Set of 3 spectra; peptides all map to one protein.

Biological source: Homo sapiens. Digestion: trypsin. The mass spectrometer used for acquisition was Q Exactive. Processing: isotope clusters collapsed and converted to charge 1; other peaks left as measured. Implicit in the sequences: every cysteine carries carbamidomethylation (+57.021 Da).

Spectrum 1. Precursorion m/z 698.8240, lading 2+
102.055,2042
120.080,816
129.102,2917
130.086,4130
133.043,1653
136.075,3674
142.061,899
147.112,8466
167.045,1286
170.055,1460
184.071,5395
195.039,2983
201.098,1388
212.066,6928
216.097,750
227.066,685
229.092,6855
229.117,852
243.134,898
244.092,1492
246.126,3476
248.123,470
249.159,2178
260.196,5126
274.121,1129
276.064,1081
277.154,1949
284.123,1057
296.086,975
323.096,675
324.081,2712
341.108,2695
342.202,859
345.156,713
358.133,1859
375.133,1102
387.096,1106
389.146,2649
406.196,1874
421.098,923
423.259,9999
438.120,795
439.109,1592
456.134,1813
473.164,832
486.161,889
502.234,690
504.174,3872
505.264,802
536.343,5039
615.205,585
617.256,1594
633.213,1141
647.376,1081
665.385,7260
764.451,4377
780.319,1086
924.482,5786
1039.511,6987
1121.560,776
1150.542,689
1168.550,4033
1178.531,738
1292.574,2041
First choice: NNEDCVEIYIK 99%
Interpreted peaks: 423.259 -> y3; 147.112 -> y1; 665.385 -> y5; 1039.511 -> y8; 212.066 -> b2-NH3; 229.092 -> b2; 924.482 -> y7; 260.196 -> y2; 536.343 -> y4; 764.451 -> y6; 130.086 -> y1-NH3; 1168.550 -> y9; 504.174 -> int(EDCV); 136.075 -> imm Y; 129.102 -> y1-H2O; 341.108 -> b3-NH3; 389.146 -> int(CVE); 249.159 -> int(IY-CO); 102.055 -> imm E; 277.154 -> int(IY); 406.196 -> int(EIY); 358.133 -> b3; 456.134 -> b4-NH3; 133.043 -> imm C(cam); 244.092 -> int(NE); 201.098 -> a2; 375.133 -> int(DCV); 276.064 -> int(DC); 647.376 -> y5-H2O; 243.134 -> int(EI); 342.202 -> int(VEI); 229.117 -> int(VE); 473.164 -> b4; 505.264 -> int(VEIY); 216.097 -> int(NE-CO); 502.234 -> int(CVEI); 1150.542 -> y9-H2O

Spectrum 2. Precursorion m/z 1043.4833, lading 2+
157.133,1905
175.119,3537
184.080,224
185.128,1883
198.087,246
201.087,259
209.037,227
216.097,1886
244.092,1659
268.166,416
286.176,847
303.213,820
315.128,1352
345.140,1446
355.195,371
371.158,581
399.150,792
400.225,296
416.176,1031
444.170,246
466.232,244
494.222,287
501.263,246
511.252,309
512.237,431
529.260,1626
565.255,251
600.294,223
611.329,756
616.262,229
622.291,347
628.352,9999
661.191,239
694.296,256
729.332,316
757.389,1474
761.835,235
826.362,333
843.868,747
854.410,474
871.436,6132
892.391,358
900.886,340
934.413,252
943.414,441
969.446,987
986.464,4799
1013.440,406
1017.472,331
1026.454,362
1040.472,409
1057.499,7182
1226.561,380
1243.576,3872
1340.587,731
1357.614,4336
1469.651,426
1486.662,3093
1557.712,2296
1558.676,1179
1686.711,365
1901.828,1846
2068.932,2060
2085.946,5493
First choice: ALTNEAENWADNEPNNKR 99%
Interpreted peaks: 628.352 -> y5; 1057.499 -> y9; 871.436 -> y7; 2085.946 -> parent; 986.464 -> y8; 1357.614 -> y11; 1243.576 -> y10; 175.119 -> y1; 1486.662 -> y12; 1557.712 -> y13; 157.133 -> a2; 216.097 -> int(TN); 185.128 -> b2; 1901.828 -> y16; 244.092 -> int(NE); 529.260 -> b5; 757.389 -> y6; 345.140 -> int(TNE); 315.128 -> int(NEA); 416.176 -> int(TNEA); 969.446 -> y8-NH3; 286.176 -> b3; 303.213 -> y2; 611.329 -> y5-NH3; 843.868 -> y14(2+); 1340.587 -> y11-NH3; 854.410 -> y7-NH3; 512.237 -> b5-NH3; 1469.651 -> y12-NH3; 268.166 -> b3-H2O; 1040.472 -> y9-NH3; 1226.561 -> y10-NH3; 892.391 -> y15-NH3(2+); 622.291 -> y10(2+); 900.886 -> y15(2+); 826.362 -> b8-NH3; 729.332 -> b7; 511.252 -> b5-H2O; 201.087 -> int(EA); 444.170 -> int(NEAE); 501.263 -> a5; 198.087 -> int(TN-H2O); 600.294 -> b6

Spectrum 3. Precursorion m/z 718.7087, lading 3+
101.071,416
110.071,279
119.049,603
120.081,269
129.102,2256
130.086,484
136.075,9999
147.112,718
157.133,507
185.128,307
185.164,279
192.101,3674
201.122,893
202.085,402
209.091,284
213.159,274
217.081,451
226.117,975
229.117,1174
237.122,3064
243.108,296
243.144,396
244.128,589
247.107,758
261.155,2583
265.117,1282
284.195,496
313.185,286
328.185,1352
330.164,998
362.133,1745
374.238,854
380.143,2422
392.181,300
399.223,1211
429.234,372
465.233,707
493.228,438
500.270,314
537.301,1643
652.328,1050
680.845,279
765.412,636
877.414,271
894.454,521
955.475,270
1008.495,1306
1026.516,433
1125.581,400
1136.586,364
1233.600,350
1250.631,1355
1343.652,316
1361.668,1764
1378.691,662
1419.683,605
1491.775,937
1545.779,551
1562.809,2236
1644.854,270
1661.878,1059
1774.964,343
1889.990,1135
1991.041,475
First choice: YTDLVAIQNKNEIDYLNK 99%
Interpreted peaks: 136.075 -> imm Y; 237.122 -> a2; 261.155 -> y2; 380.143 -> b3; 129.102 -> y1-H2O; 1562.809 -> y13; 1361.668 -> y11-NH3; 362.133 -> b3-H2O; 537.301 -> y4; 1250.631 -> y10; 328.185 -> int(DLV); 1008.495 -> y8; 265.117 -> b2; 399.223 -> int(DLVA); 229.117 -> int(DL); 1889.990 -> y16; 1661.878 -> y14; 652.328 -> y5; 330.164 -> int(TDL); 1491.775 -> y12; 201.122 -> int(DL-CO); 374.238 -> y3; 247.107 -> b2-H2O; 147.112 -> y1; 465.233 -> a4; 1378.691 -> y11; 765.412 -> y6; 244.128 -> y2-NH3; 1545.779 -> y13-NH3; 894.454 -> y7; 157.133 -> int(AI-CO); 284.195 -> int(LVA); 130.086 -> y1-NH3; 1991.041 -> y17; 217.081 -> int(TD); 493.228 -> b4; 101.071 -> imm Q; 243.144 -> y2-H2O; 429.234 -> int(TDLV); 1136.586 -> y9; 1233.600 -> y10-NH3; 1774.964 -> y15; 185.128 -> int(AI); 392.181 -> int(IDY); 243.108 -> int(QN); 313.185 -> int(AIQ); 680.845 -> y11-H2O(2+); 185.164 -> int(LV-CO); 213.159 -> int(LV); 1644.854 -> y14-NH3

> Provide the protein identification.
P-selectin (SELP, P16109).

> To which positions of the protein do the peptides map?
YTDLVAIQNKNEIDYLNK (64-81), ALTNEAENWADNEPNNKR (109-126), NNEDCVEIYIK (127-137).

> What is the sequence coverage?
47 out of 830 residues (6%).